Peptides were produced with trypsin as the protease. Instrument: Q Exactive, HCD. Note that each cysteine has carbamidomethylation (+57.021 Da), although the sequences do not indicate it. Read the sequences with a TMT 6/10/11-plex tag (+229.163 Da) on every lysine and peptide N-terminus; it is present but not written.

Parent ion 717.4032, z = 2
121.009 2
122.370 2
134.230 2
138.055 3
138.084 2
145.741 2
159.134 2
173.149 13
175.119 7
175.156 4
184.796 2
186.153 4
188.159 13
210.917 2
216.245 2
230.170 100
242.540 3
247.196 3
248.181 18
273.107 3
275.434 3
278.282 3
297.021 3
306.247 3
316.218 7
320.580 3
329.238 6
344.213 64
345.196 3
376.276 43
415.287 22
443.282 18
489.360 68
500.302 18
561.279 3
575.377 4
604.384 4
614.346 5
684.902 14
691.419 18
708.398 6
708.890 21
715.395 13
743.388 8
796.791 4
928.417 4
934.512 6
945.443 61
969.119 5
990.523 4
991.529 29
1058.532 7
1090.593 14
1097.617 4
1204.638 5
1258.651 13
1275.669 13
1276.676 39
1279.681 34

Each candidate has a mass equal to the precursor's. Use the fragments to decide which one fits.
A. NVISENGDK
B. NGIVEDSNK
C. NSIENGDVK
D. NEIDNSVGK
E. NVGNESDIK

Answer: E
Matched fragment ions of the b and y series: 6 for A, 4 for B, 4 for C, 4 for D and 14 for E.

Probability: 99%
What each peak is: 230.170: cleaved tag; 316.218: a1; 344.213: b1; 376.276: y1; 415.287: a2; 443.282: b2; 489.360: y2; 500.302: b3; 604.384: y3; 614.346: b4; 691.419: y4; 708.398: precursor-18^2+; 708.890: precursor-17^2+; 715.395: a5; 743.388: b5; 928.417: b7-17; 934.512: y6; 945.443: b7; 991.529: y7; 1058.532: b8; 1090.593: y8